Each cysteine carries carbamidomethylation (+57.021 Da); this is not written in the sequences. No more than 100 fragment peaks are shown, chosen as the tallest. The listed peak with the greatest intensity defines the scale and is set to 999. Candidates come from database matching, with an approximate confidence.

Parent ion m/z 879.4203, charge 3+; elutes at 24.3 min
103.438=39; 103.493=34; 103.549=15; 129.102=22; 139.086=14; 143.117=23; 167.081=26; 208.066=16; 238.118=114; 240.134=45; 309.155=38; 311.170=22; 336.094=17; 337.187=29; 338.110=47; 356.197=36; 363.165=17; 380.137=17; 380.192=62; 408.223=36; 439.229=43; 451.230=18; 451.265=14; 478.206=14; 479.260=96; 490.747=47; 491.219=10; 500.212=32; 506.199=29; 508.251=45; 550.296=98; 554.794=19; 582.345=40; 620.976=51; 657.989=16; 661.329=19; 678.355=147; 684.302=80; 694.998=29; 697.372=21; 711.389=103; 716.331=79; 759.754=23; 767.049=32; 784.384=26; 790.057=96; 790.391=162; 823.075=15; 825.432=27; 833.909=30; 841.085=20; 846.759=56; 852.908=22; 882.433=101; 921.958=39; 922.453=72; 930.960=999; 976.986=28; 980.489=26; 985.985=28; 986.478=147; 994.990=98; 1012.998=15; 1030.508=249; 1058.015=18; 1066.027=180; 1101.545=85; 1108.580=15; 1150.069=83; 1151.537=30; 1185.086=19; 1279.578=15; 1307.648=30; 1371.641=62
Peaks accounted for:
582.345  y(5)
711.389  y(6)
356.197  y(6)²⁺
980.489  y(9)
490.747  y(9)²⁺
1108.580  y(10)
554.794  y(10)²⁺
790.391  y(15)²⁺
833.909  y(16)²⁺
882.433  y(17)²⁺
930.960  y(18)²⁺
994.990  y(19)²⁺
1030.508  y(20)²⁺
1066.027  y(21)²⁺
1101.545  y(22)²⁺
1150.069  y(23)²⁺
767.049  y(23)³⁺
338.110  b(3)
506.199  b(5)
921.958  y(18)-H2O²⁺
922.453  y(18)-NH3²⁺
985.985  y(19)-H2O²⁺
986.478  y(19)-NH3²⁺
240.134  b(3)-H3PO4
337.187  b(4)-H3PO4
408.223  b(5)-H3PO4
479.260  b(6)-H3PO4
550.296  b(7)-H3PO4
678.355  b(8)-H3PO4
143.117  a(2)
478.206  a(5)
846.759  parent-H3PO4³⁺
311.170  PAAA internal
336.094  S[+79.9663]PA internal
439.229  PAAAQ internal
Top candidate: AVS[+79.9663]PAAAQPPSPSSAEKPGDEPGRPR 0.95
Mods: phosphorylation on S3
Calculated mass: 2635.2392 Da
Explained intensity: 72%
Bonds covered: 13 of 25
Source protein: Striated muscle preferentially expressed protein kinase (SPEG, Q15772)
Organism: Homo sapiens
Stretches of unproven order: A1-S3, P12-E16, P18-D20, P22-R26

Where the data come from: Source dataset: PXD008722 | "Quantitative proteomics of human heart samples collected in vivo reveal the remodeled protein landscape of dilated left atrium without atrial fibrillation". The specimen is from Homo sapiens. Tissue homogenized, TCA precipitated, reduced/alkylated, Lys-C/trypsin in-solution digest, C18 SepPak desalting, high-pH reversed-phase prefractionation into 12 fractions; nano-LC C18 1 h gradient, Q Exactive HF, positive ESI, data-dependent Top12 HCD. The sample: material: right atrium biopsy; clinical group: mitral valve regurgitation; fraction: 2. Proteolysis: trypsin. Method used for fragmentation: HCD.